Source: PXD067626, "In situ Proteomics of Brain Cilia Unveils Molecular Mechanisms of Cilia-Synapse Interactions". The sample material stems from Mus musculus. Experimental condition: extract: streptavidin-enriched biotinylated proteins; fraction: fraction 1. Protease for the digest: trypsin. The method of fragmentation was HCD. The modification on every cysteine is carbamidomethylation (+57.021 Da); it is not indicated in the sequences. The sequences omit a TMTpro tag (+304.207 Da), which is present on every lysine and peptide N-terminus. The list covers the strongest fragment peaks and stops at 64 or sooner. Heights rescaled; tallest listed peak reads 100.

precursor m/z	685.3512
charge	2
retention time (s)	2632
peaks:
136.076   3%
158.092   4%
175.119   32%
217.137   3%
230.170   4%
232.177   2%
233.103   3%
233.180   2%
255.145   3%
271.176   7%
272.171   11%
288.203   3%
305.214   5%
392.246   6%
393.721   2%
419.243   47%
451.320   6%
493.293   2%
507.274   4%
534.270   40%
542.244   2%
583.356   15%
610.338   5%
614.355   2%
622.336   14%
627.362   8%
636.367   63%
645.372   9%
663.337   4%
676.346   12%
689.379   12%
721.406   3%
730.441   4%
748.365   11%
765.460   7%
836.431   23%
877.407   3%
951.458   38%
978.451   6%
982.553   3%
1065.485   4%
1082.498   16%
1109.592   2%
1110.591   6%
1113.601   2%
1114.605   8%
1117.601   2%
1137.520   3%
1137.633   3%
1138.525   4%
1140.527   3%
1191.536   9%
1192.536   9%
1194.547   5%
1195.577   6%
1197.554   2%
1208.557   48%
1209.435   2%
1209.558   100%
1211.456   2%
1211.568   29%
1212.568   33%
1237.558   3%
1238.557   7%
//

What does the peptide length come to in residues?
Its length is 9 residues.

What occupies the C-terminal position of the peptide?
R, that is, arginine.

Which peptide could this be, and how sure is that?
STEVDDMIR
Probability: 0.99
Lower-ranked matches: nothing close

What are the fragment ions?
158.092 = y1-NH3, 175.119 = y1, 271.176 = y2-NH3, 288.203 = y2, 305.214 = cleaved tag, 392.246 = b1, 419.243 = y3, 493.293 = b2, 534.270 = y4, 622.336 = b3, 676.346 = precursor-H2O++, 721.406 = b4, 748.365 = y6, 836.431 = b5, 877.407 = y7, 951.458 = b6, 978.451 = y8, 1082.498 = b7, 1195.577 = b8

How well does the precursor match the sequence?
Against the calculated m/z of 685.3513, the error is -0.1 ppm.

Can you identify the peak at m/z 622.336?
m/z 622.336 represents b3, namely the first 3 residues (STE), charge 1+.

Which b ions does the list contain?
b1, b2, b3, b4, b5, b6, b7 and b8.

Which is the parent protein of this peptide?
Exocyst complex component 6B (Exoc6b, A6H5Z3), residues 518 to 526.